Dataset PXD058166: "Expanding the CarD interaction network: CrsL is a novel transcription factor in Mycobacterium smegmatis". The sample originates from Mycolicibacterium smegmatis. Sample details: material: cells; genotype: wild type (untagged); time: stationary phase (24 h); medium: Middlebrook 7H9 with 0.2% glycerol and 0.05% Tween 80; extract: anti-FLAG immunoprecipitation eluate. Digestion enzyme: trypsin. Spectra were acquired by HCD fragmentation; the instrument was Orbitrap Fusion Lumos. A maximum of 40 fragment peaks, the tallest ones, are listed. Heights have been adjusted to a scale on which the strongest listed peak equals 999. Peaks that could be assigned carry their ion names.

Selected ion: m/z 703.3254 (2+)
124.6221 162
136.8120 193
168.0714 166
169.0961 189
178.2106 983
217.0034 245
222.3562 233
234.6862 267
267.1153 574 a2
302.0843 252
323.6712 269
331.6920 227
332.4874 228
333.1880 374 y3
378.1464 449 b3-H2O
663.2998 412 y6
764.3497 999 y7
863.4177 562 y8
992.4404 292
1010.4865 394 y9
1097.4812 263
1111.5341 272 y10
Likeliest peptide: MYTFVTSQDGTR
ID confidence: firm, 99%
PTMs: none | Calculated monoisotopic mass: 1404.6344 Da | Error: +1.3 ppm | Matched intensity: 50% | Backbone bonds with an ion: 6 of 11 | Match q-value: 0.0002 | Neutral mass: 1404.636 Da | Residues whose order the peaks leave open: M1-Y2, S7-D9, G10-R12